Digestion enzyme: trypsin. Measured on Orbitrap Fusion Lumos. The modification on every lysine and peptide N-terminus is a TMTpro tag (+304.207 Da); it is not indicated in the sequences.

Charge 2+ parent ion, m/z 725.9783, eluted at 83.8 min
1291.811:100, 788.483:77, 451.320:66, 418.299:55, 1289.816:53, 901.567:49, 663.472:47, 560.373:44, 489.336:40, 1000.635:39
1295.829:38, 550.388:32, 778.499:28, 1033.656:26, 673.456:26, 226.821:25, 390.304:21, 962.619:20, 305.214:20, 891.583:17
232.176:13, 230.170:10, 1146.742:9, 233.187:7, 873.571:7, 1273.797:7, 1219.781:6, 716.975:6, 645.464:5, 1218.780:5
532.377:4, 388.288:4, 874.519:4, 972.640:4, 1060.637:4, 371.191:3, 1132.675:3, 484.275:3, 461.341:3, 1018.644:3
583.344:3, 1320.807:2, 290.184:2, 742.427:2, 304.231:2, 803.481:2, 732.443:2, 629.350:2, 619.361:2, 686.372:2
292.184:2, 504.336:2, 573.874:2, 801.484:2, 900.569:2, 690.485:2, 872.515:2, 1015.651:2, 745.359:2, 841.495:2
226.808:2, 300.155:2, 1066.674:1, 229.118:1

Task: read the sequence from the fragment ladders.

Precursor m/z 725.9783 at 2+ works out to 1449.942 Da neutral mass.

y series, C-terminal residue first, counted from water plus a proton (19.018):
y1 451.320: +432.302 = K(+304.21)
y2 550.388: +99.068 = V
y3 663.472: +113.084 = L/I
y4 778.499: +115.027 = D
y5 891.583: +113.084 = L/I
y6 962.619: +71.036 = A
y7 1033.656: +71.037 = A
Gap from the last y ion to MH+: 417.29 = L/I with the terminal +304.21

b series read N-terminus first; origin at a proton (1.007):
b1 418.299: +417.292 = L/I with the terminal +304.21
b2 489.336: +71.037 = A
b3 560.373: +71.037 = A
b4 673.456: +113.083 = L/I
b5 788.483: +115.027 = D
b6 901.567: +113.084 = L/I
b7 1000.635: +99.068 = V
Whole peptide (MH+, less water) minus the last b ion: 432.30 = K(+304.21)

This spectrum was matched to LAALDLVK, which has a computed mass of 1449.942 Da. These steps cannot tell L from I.

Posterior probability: 0.99
What each peak is: 451.320 y1+ | 550.388 y2+ | 663.472 y3+ | 778.499 y4+ | 891.583 y5+ | 962.619 y6+ | 1033.656 y7+ | 418.299 b1+ | 489.336 b2+ | 560.373 b3+ | 673.456 b4+ | 788.483 b5+ | 901.567 b6+ | 1000.635 b7+ | 645.464 y3-H2O+ | 873.571 y5-H2O+ | 1015.651 y7-H2O+ | 390.304 a1+ | 461.341 a2+ | 532.377 a3+ | 972.640 a7+ | 716.975 precursor-H2O++ | 229.118 int LD | 300.155 int ALD | 371.191 int AALD | 305.214 whole tag